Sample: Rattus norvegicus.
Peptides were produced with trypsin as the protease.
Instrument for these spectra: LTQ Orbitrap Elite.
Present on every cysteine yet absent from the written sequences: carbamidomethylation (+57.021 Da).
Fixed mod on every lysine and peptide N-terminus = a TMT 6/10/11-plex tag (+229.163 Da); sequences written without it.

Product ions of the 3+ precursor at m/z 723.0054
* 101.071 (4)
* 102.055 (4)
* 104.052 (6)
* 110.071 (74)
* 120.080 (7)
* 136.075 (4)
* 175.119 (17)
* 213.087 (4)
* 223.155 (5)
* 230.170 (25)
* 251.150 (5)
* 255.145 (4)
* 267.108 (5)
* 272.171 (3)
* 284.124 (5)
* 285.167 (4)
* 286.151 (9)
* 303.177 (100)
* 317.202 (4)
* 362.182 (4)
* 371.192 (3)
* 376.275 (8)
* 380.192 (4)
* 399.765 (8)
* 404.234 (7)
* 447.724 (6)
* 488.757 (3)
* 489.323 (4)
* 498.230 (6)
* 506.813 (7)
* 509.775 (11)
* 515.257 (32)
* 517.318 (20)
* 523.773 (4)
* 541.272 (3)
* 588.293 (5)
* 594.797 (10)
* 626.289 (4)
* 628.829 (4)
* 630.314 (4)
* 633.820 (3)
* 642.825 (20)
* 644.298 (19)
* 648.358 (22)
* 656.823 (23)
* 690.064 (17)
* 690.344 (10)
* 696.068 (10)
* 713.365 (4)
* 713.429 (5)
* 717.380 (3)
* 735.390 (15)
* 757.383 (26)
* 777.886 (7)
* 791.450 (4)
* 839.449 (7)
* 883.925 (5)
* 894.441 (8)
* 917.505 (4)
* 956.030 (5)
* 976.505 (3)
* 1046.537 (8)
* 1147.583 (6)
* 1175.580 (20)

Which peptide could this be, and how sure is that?
SSLMSLS(ph)EEHLEPDQR
Probability correct: 0.98

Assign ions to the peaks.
{"303.177": "y2+", "110.071": "H immonium", "515.257": "y4+", "757.383": "y6+", "230.170": "cleaved tag", "656.823": "b10-H3PO4++", "648.358": "b4+", "1175.580": "b9-H3PO4+", "517.318": "b3+", "644.298": "y5+", "175.119": "y1+", "735.390": "b5+", "690.344": "p-H3PO4+++", "286.151": "y2-NH3+", "894.441": "y7+", "1046.537": "b8-H3PO4+", "777.886": "b12-H3PO4++", "404.234": "b2+", "447.724": "y7++", "104.052": "M immonium", "498.230": "y4-NH3+", "251.150": "internal HL", "267.108": "internal EH", "223.155": "internal HL-CO", "883.925": "b14-H3PO4++", "626.289": "y5-H2O+", "380.192": "internal EHL", "102.055": "E immonium", "213.087": "internal PD", "489.323": "a3+", "713.365": "b11-H3PO4++", "285.167": "y2-H2O+", "362.182": "internal EHL-H2O", "317.202": "b1+", "101.071": "Q immonium", "717.380": "b5-H2O+"}

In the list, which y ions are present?
y1, y2, y4, y5, y6 and y7.

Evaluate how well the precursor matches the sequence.
A theoretical m/z of 723.0028 puts the error at +3.5 ppm.